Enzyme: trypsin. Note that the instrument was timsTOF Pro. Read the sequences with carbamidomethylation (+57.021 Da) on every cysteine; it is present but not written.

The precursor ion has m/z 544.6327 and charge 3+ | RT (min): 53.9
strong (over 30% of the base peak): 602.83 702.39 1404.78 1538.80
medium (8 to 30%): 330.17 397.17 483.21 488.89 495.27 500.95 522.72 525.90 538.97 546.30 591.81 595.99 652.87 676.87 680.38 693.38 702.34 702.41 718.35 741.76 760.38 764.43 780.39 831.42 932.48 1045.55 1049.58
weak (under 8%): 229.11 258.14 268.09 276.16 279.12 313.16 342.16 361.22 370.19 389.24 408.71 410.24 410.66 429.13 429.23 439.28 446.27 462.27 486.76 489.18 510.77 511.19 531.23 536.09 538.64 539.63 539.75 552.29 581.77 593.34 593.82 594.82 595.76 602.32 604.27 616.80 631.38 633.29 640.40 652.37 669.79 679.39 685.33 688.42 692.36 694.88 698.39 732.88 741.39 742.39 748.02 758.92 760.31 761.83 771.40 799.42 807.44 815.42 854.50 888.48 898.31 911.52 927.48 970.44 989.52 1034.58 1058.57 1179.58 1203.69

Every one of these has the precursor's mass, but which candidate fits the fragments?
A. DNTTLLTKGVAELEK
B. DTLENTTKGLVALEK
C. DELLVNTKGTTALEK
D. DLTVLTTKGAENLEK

Best fit: D
A count of matched b and y ions gives 3 for A, 4 for B, 3 for C and 11 for D.

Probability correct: 99%
Interpreted peaks:
702.39  y13++
760.38  y7
538.97  precursor-NH3+++
330.17  b3
495.27  y9++
693.38  y13-H2O++
486.76  y9-NH3++
758.92  y14++
538.64  precursor-H2O+++
854.50  b8-H2O
593.34  y11-H2O++
602.32  y11++
911.52  b9-H2O
258.14  y2-H2O
276.16  y2
593.82  y11-NH3++
888.48  y8
389.24  y3
989.52  y9
429.23  b4